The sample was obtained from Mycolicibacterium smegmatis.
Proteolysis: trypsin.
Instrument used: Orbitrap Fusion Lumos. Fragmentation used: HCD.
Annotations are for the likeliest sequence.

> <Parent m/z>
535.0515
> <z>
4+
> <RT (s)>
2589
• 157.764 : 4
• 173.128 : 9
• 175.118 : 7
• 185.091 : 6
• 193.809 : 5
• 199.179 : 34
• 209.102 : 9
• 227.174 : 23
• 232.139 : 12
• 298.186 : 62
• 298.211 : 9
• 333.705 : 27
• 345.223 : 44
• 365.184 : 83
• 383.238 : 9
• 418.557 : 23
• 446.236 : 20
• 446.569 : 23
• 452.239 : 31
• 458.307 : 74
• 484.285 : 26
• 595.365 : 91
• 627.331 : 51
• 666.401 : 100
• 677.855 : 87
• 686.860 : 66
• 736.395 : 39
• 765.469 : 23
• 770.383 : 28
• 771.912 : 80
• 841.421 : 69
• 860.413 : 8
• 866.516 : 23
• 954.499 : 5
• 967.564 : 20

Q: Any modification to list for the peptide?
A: No, none.

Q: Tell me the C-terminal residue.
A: R (arginine).

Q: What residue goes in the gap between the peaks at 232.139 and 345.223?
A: Subtraction gives 113.084, which matches the residue mass of leucine or isoleucine (L/I) (113.084).

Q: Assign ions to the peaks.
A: 666.401 -> y6, 595.365 -> y5, 677.855 -> b13-H2O++, 365.184 -> b6++, 771.912 -> b15++, 458.307 -> y4, 686.860 -> b13++, 298.186 -> y5++, 627.331 -> b12-H2O++, 345.223 -> y3, 736.395 -> b14++, 199.179 -> internal LL-CO, 333.705 -> y6++, 484.285 -> y9++, 227.174 -> internal LL, 765.469 -> y7, 866.516 -> y8, 967.564 -> y9, 232.139 -> y2, 209.102 -> internal AH, 383.238 -> y7++, 175.118 -> y1

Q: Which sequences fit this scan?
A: RRTAEDTGLAVTTVAHLLGR, very high, 99%